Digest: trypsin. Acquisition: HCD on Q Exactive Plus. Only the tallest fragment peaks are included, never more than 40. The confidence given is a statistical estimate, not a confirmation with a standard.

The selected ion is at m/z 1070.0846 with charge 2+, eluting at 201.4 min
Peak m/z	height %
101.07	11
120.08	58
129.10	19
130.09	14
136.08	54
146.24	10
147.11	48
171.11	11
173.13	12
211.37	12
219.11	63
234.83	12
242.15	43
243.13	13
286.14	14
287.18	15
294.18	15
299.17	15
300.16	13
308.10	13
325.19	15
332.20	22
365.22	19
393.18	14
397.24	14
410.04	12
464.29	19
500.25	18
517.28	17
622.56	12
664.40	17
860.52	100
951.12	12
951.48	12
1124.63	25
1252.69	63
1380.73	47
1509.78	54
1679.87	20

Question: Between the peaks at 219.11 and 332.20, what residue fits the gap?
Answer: Gap of 113.09 observed, consistent with residue mass 113.08 for leucine or isoleucine (L/I).

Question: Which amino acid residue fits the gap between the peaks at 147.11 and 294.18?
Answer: The spacing of 147.07 matches phenylalanine (F), whose residue mass is 147.07.

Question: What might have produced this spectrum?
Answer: FALQGLEQGATYPVSLVAFK - 90%

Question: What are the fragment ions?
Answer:
m/z 860.52: y8
m/z 219.11: b2
m/z 1252.69: y12
m/z 120.08: imm(F)
m/z 136.08: imm(Y)
m/z 1509.78: y14
m/z 147.11: y1
m/z 1380.73: y13
m/z 242.15: internal-LQ
m/z 1124.63: y10
m/z 332.20: b3
m/z 1679.87: y16
m/z 365.22: y3
m/z 464.29: y4
m/z 129.10: y1-H2O
m/z 500.25: b5-NH3
m/z 517.28: b5
m/z 664.40: y6
m/z 299.17: internal-LQG
m/z 294.18: y2
m/z 393.18: internal-GATY
m/z 130.09: y1-NH3
m/z 243.13: internal-LE
m/z 101.07: imm(Q)
m/z 171.11: internal-GL

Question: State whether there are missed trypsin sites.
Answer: There are none.

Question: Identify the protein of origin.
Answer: Tenascin-N (TNN, Q9UQP3), residues 1026 to 1045.

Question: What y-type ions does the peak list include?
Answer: y1, y2, y3, y4, y6, y8, y10, y12, y13, y14 and y16.